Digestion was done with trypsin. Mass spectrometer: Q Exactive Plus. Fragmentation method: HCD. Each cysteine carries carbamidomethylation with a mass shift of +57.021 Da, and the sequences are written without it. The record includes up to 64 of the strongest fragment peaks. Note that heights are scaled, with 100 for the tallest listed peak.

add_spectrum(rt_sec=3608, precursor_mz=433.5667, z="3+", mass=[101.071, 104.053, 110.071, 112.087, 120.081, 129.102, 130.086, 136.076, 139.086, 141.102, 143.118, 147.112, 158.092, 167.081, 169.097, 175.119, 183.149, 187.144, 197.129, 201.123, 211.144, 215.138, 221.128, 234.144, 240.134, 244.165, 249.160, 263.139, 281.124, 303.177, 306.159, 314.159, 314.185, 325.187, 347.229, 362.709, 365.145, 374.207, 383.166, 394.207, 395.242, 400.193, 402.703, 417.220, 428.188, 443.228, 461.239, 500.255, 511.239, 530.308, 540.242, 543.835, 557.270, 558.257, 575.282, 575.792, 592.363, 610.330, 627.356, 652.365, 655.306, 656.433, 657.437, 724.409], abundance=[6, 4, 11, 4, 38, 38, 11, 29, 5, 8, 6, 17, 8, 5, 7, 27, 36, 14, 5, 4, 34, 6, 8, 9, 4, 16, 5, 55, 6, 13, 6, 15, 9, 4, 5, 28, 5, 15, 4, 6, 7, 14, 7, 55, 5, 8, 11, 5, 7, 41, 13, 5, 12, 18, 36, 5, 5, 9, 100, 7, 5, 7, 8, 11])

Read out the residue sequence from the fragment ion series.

For precursor m/z 433.5667 and charge 3+: neutral mass 1297.678 Da.

y ions in order from the C-terminus, measured from water plus a proton (19.018):
y1 175.119: +156.101 = R
y(n) 303.177: +128.058 = perhaps Q, or A + G (order unknown)
y(n) 417.220: +114.043 = N
y(n) 530.308: +113.088 = L/I
y(n) 627.356: +97.048 = P
y(n) 724.409: +97.053 = P
The last y ion falls 574.28 short of MH+, which corresponds to a stretch that the mass alone does not identify

b-ion series, N-terminus onward, starting at 1.007 (a proton):
b2 211.144: +210.137 = perhaps L/I + P (order unknown)
b3 374.207: +163.063 = Y
b4 461.239: +87.032 = S
b5 575.282: +114.043 = N

From these steps alone: <210.137>YSNPPLN<128.058>R. L stands for leucine or isoleucine, which have the same mass.

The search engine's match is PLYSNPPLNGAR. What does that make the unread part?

PL accounts for the 210.137 gap (calc. 210.137).
GA accounts for the 128.058 gap (calc. 128.059).
The whole peptide comes to 1297.678 Da, against 1297.678 measured.

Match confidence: 99%
Fragment assignments: 112.09 (immonium R-NH3) | 136.08 (immonium Y) | 158.09 (y1-NH3) | 175.12 (y1) | 183.15 (a2) | 211.14 (b2) | 303.18 (y3) | 314.19 (y6²⁺) | 325.19 (int. PLN) | 362.71 (y7²⁺) | 365.15 (int. YSN) | 374.21 (b3) | 400.19 (y4-NH3) | 417.22 (y4) | 443.23 (b4-H2O) | 461.24 (b4) | 530.31 (y5) | 557.27 (b5-H2O) | 558.26 (b5-NH3) | 575.28 (b5) | 610.33 (y6-NH3) | 627.36 (y6) | 655.31 (b6-NH3) | 724.41 (y7)